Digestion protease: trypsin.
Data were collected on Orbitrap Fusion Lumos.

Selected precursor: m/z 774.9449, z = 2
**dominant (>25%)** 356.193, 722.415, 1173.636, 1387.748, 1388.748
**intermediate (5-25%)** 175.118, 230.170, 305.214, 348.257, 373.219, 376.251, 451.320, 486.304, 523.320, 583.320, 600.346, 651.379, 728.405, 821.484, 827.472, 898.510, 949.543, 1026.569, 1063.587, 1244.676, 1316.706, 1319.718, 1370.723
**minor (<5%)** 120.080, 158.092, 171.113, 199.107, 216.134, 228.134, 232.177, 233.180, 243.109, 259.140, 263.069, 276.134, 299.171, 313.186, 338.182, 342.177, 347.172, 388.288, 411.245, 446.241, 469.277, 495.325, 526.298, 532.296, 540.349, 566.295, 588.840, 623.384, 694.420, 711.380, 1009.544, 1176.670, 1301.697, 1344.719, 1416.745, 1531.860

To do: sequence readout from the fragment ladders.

The neutral mass of the precursor (m/z 774.9449, 2+) is 1547.875 Da.

Starting from water plus a proton (19.018), the y series reads from the C-terminus:
y1 175.118: +156.100 = R
y3 373.219: +198.101 = possibly P + T
y4 486.304: +113.085 = L/I
y5 600.346: +114.042 = N
y6 728.405: +128.059 = Q
y7 827.472: +99.067 = V
y8 898.510: +71.038 = A
y9 1026.569: +128.059 = Q
y10 1173.636: +147.067 = F
From the final y ion to the whole peptide (MH+): 375.25 = A with the terminal +304.21

b series, N-terminal end first, starting from the mass of a proton (1.007):
b1 376.251: +375.244 = A with the terminal +304.21
b2 523.320: +147.069 = F
b3 651.379: +128.059 = Q
b4 722.415: +71.036 = A
b5 821.484: +99.069 = V
b6 949.543: +128.059 = Q
b7 1063.587: +114.044 = N
b8 1176.670: +113.083 = L/I
Whole peptide (MH+, less water) minus the last b ion: 354.20 = residues left unassigned

That gives [+304.2071]-AFQAVQNL{198.101}R; these steps do not settle the rest. L is written for L/I.

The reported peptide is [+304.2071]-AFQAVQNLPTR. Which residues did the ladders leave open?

198.101 = PT (calculated 198.100)
Whole peptide: calculated 1547.874 Da, measured 1547.875.

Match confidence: near certain
Labelled peaks: 175.12 = y1; 373.22 = y3; 486.30 = y4; 600.35 = y5; 728.41 = y6; 827.47 = y7; 898.51 = y8; 1026.57 = y9; 1173.64 = y10; 376.25 = b1; 523.32 = b2; 651.38 = b3; 722.42 = b4; 821.48 = b5; 949.54 = b6; 1063.59 = b7; 1176.67 = b8; 158.09 = y1-NH3; 259.14 = y2-NH3; 356.19 = y3-NH3; 469.28 = y4-NH3; 583.32 = y5-NH3; 711.38 = y6-NH3; 1009.54 = y9-NH3; 348.26 = a1; 495.33 = a2; 623.38 = a3; 694.42 = a4; 171.11 = int. AV; 199.11 = int. PT; 228.13 = int. VQ; 243.11 = int. QN; 276.13 = int. FQ; 299.17 = int. QAV; 342.18 = int. VQN; 347.17 = int. FQA; 446.24 = int. FQAV; 120.08 = imm(F); 305.21 = whole tag